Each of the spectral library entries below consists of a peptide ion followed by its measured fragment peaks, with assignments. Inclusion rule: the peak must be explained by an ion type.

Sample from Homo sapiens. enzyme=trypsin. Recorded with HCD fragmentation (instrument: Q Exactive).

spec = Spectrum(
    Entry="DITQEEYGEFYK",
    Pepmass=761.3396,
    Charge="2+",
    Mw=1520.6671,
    peak_mz=np.array([201.1229, 229.1176, 806.3701, 1064.4491, 136.0755, 230.1139, 129.1018, 310.1763, 643.3091, 147.1128, 1293.5527, 457.2442, 120.0809, 101.0714, 130.0866]),
    intensity=np.array([100, 31, 29, 26, 21, 21, 13, 12, 11, 11, 10, 10, 10, 7, 6]),
    label=["a2", "b2", "y6", "y8", "immonium Y", "internal-TQ", "y1-H2O", "y2", "y5", "y1", "y10", "y3", "immonium F", "immonium Q", "y1-NH3"]
)
Confidence in the match: 99%